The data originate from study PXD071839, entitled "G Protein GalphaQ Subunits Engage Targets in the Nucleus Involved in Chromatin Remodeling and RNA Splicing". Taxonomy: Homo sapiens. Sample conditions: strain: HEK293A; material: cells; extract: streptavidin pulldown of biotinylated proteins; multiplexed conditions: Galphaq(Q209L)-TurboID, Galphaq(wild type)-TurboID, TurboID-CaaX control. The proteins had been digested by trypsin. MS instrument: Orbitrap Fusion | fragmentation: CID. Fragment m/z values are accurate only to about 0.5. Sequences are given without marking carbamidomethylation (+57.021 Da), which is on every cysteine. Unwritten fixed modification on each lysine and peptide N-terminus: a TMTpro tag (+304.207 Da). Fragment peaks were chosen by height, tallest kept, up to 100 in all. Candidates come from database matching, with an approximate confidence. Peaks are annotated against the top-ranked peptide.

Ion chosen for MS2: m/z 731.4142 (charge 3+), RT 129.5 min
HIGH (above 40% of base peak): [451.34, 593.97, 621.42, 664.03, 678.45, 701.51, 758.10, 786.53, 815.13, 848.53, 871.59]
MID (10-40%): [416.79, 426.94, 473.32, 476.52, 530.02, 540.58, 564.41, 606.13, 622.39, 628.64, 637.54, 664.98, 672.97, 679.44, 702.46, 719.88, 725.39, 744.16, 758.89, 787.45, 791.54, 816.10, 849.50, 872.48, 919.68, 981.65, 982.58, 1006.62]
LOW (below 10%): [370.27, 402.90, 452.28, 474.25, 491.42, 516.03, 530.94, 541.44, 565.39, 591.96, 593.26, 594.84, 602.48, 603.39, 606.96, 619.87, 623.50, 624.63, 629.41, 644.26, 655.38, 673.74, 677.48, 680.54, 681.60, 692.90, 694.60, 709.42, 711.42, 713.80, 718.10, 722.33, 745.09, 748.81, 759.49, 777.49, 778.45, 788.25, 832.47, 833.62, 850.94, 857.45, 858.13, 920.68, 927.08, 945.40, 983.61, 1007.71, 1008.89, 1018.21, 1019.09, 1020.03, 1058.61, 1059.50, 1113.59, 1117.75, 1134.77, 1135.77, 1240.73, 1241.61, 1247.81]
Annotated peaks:
b5²⁺	416.79
y1	451.34
y1 M+1	452.28
b6²⁺	473.32
b7²⁺	530.02
y2	564.41
y2 M+1	565.39
b8²⁺	593.97
y3	621.42
y3 M+1	622.39
b9²⁺	637.54
b10-H2O²⁺	664.03
b10²⁺	672.97
y4	678.45
y4 M+1	679.44
b11²⁺	701.51
prec-H2O³⁺	725.39
b12²⁺	758.10
b13²⁺	786.53
y5	791.54
b14²⁺	815.13
b5	832.47
y6	848.53
y6 M+1	849.50
b15²⁺	871.59
y7	919.68
y7 M+1	920.68
b6	945.40
y8	1006.62
y8 M+1	1007.71
b7	1058.61
b7 M+1	1059.50
y9	1134.77
y9 M+1	1135.77
y10	1247.81
Likeliest peptide: DGMSHLIQSAGLGGLK
ID confidence: 99%
Mods: only the fixed ones; Elemental formula: C83[13C]14H164N22[15N]4O28S; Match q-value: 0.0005; Source protein: Solute carrier family 12 member 7 (SLC12A7, Q9Y666); Residues: 772-787; Taxon: Homo sapiens; Residues the ladder does not order: D1-H5